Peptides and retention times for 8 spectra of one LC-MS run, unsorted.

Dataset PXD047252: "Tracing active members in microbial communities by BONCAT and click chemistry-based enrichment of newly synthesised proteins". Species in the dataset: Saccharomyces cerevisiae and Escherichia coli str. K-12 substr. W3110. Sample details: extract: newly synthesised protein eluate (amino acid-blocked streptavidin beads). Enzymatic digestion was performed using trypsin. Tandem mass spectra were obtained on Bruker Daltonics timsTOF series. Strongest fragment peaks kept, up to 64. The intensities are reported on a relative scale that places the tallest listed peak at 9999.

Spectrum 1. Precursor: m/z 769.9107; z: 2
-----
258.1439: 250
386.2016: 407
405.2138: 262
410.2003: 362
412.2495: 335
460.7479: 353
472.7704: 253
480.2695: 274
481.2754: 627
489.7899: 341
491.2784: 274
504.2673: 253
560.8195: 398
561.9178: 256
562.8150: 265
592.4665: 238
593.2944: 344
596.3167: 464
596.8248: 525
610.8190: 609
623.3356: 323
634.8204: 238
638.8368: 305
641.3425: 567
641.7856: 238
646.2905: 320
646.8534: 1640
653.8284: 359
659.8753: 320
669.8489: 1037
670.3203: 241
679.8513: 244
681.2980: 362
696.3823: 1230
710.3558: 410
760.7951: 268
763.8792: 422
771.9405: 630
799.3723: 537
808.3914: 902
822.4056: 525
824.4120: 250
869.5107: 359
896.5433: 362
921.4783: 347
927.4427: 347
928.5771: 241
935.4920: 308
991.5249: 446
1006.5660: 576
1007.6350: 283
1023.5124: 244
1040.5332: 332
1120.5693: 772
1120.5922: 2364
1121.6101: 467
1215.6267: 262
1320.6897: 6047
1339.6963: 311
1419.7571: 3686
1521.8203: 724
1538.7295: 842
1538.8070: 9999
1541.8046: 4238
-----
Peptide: TVGQLLKEHNAEVT
Posterior probability: 0.99
Fragment matches: 670.32 [y6]; 799.37 [y7]; 927.44 [y8]; 1040.53 [y9]; 641.34 [y11²⁺]; 669.85 [y12²⁺]; 258.14 [b3]; 386.20 [b4]; 869.51 [b8]; 1006.57 [b9]; 1120.59 [b10]; 560.82 [b10²⁺]; 596.32 [b11²⁺]; 1320.69 [b12]; 1419.76 [b13]; 1023.51 [y9-NH3]; 481.28 [b5-H2O]; 1538.81 [precursor]
Eluted at 23.3 min

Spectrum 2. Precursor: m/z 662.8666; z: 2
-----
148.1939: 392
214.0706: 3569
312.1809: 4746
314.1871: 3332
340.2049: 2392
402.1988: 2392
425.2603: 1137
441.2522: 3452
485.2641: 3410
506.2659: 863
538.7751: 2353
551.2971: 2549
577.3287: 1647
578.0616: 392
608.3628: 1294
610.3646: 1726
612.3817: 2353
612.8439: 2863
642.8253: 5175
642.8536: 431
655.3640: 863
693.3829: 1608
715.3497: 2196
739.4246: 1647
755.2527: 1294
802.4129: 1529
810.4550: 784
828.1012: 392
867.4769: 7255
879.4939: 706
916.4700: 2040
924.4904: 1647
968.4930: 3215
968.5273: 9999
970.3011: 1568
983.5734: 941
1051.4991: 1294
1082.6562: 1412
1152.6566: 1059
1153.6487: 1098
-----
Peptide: TAAITGAEGKIHR
Posterior probability: 0.99
Fragment matches: 312.18 [y2]; 425.26 [y3]; 739.42 [y6]; 810.46 [y7]; 867.48 [y8]; 968.53 [y9]; 1152.66 [y11]; 715.35 [b8]
Eluted at 18.4 min

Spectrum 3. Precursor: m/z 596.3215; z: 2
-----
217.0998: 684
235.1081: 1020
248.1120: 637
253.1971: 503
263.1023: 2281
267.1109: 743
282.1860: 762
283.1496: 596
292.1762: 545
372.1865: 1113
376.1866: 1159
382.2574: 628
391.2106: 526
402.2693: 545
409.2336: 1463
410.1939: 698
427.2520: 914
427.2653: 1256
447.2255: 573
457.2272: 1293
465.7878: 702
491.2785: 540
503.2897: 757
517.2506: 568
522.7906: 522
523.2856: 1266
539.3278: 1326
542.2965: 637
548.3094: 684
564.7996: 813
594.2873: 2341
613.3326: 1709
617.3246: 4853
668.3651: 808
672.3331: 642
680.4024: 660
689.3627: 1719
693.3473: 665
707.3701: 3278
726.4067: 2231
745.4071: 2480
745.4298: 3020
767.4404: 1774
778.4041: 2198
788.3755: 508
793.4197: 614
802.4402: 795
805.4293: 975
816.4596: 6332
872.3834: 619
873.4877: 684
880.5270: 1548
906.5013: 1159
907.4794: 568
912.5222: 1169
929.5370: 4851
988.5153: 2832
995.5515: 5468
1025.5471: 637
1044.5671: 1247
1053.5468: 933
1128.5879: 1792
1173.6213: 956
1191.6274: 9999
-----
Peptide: FDLAKNLADGK
Posterior probability: 0.99
Fragment matches: 503.29 [y5]; 617.32 [y6]; 745.43 [y7]; 816.46 [y8]; 929.54 [y9]; 1044.57 [y10]; 522.79 [y10²⁺]; 263.10 [b2]; 376.19 [b3]; 447.23 [b4]; 689.36 [b6]; 802.44 [b7]; 873.49 [b8]; 988.52 [b9]; 372.19 [y4-H2O]; 912.52 [y9-NH3]; 672.33 [b6-NH3]; 235.11 [a2]; 427.27 [internal LAKN]
Eluted at 28.0 min

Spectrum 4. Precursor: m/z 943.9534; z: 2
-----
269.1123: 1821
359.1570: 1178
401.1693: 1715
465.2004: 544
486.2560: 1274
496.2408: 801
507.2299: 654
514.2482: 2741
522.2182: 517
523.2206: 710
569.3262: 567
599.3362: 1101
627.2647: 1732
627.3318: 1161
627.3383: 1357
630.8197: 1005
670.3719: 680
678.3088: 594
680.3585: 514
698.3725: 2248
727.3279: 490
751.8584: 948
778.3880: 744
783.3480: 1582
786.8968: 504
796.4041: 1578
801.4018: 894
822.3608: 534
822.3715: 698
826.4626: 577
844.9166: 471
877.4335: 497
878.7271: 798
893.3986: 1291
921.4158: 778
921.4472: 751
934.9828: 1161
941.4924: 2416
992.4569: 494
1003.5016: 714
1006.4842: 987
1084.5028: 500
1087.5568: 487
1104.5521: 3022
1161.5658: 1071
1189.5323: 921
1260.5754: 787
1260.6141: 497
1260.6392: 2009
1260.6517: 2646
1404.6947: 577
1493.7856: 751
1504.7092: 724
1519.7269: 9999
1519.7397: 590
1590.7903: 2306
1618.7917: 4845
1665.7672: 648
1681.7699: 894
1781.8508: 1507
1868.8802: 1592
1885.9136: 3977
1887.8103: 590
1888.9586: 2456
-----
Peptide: EAAEILAKDYGVGSDVYS
Posterior probability: 0.99
Fragment matches: 269.11 [y2]; 627.26 [y6]; 783.35 [y8]; 1189.53 [y11]; 1260.58 [y12]; 401.17 [b4]; 514.25 [b5]; 627.33 [b6]; 698.37 [b7]; 826.46 [b8]; 941.49 [b9]; 1104.55 [b10]; 1161.57 [b11]; 1260.65 [b12]; 630.82 [b12²⁺]; 1404.69 [b14]; 1519.73 [b15]; 1618.79 [b16]; 1781.85 [b17]; 465.20 [y4-H2O]; 496.24 [b5-H2O]; 680.36 [b7-H2O]; 751.86 [b15-NH3²⁺]; 486.26 [a5]; 599.34 [a6]; 670.37 [a7]; 1590.79 [a16]; 359.16 [internal VGSD]
Eluted at 35.5 min

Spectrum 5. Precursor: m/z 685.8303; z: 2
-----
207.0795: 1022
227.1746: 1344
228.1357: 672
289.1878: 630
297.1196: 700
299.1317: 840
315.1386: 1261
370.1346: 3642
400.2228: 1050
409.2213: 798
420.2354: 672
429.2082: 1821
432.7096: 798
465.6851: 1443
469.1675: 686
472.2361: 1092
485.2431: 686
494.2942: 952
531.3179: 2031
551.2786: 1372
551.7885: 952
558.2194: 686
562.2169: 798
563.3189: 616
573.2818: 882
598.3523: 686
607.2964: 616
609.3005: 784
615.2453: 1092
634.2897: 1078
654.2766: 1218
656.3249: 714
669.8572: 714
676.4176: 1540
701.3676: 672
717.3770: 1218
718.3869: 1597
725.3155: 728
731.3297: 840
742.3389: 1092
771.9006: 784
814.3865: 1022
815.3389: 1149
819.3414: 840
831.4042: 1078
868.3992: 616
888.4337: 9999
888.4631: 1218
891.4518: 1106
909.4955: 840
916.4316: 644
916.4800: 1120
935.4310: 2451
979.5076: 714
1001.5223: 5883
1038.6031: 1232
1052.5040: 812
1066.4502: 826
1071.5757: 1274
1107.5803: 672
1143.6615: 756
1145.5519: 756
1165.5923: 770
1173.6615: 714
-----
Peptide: [+43.0058]-YYLGNADEIAAK
Posterior probability: 0.85
Fragment matches: 289.19 [y3]; 531.32 [y5]; 717.38 [y7]; 831.40 [y8]; 888.43 [y9]; 1001.52 [y10]; 207.08 [b1]; 370.13 [b2]; 654.28 [b5]; 725.32 [b6]; 814.39 [y8-NH3]
Eluted at 37.9 min

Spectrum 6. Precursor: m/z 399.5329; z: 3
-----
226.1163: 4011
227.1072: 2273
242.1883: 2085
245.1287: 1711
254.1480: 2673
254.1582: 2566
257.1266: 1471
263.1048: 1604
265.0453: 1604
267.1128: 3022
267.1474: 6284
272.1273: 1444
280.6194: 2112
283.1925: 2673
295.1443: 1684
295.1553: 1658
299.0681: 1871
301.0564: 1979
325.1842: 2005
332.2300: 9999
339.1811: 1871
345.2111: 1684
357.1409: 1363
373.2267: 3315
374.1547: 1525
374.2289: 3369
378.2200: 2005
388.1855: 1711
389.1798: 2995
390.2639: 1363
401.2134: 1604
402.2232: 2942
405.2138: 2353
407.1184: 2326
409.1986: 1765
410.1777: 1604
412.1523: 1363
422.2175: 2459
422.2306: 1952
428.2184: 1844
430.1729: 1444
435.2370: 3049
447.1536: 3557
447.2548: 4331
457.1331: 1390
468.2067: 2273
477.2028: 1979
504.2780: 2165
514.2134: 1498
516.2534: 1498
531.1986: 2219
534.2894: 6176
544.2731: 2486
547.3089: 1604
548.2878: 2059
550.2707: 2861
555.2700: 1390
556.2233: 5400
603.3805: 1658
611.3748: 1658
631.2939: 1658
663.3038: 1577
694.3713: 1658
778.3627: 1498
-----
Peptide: PGVFFDSDKGK
Posterior probability: 0.95
Fragment matches: 332.23 [y3]; 447.25 [y4]; 534.29 [y5]; 550.27 [y10²⁺]; 254.15 [b3]; 401.21 [b4]; 548.29 [b5]; 663.30 [b6]; 631.29 [y6-H2O]; 778.36 [y7-H2O]
Eluted at 22.2 min

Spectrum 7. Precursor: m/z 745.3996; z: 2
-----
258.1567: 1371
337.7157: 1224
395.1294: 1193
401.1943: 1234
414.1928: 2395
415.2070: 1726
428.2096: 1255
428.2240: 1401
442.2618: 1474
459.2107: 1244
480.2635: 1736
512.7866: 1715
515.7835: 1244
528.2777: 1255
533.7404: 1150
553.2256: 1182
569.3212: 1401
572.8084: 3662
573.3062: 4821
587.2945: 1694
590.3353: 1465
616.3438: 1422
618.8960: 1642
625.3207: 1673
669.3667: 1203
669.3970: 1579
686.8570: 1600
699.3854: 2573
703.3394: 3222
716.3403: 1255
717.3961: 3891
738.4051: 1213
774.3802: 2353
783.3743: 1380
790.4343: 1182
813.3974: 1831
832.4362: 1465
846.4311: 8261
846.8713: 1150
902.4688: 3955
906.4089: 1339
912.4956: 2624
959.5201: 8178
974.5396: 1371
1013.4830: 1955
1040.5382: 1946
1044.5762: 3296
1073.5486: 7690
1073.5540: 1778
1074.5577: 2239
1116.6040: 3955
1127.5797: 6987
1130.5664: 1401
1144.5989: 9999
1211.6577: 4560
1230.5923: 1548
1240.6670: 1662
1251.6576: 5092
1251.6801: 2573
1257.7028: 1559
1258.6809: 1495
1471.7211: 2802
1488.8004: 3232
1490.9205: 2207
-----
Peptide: LEKAFQELNAIDV
Posterior probability: 0.99
Fragment matches: 442.26 [b4]; 717.40 [b6]; 846.43 [b7]; 959.52 [b8]; 480.26 [b8²⁺]; 1073.55 [b9]; 1144.60 [b10]; 572.81 [b10²⁺]; 1257.70 [b11]; 686.86 [b12²⁺]; 699.39 [b6-H2O]; 415.21 [b7-NH3²⁺]; 528.28 [b9-H2O²⁺]; 1127.58 [b10-NH3]; 1240.67 [b11-NH3]; 1116.60 [a10]; 573.31 [b10²⁺+i]; 1074.56 [b9+i]
Eluted at 38.0 min

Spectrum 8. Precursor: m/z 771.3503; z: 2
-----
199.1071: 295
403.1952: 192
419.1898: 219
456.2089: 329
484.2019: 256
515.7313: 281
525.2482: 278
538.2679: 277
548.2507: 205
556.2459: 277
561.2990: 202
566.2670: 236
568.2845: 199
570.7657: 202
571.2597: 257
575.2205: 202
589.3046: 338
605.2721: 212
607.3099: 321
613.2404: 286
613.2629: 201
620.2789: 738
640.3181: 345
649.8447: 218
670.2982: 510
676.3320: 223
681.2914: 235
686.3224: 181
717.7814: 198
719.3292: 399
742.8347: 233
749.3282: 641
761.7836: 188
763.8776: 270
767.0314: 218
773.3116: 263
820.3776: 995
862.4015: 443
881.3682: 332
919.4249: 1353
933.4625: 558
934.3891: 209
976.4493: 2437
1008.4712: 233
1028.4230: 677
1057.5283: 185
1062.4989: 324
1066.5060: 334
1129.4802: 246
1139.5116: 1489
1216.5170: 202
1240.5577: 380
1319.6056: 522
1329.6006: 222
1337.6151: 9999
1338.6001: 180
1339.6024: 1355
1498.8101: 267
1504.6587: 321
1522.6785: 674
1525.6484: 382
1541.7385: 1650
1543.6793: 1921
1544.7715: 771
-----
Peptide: GFPTYGGLEGGAMER
Posterior probability: 0.99
Fragment matches: 620.28 [y6]; 749.33 [y7]; 862.40 [y8]; 919.42 [y9]; 976.45 [y10]; 1139.51 [y11]; 1240.56 [y12]; 1337.62 [y13]; 742.83 [y14²⁺]; 403.20 [b4]; 566.27 [b5]; 1319.61 [y13-H2O]; 548.25 [b5-H2O]; 605.27 [b6-H2O]; 538.27 [a5]; 199.11 [internal PT]; 419.19 [internal PTYG]
Eluted at 31.8 min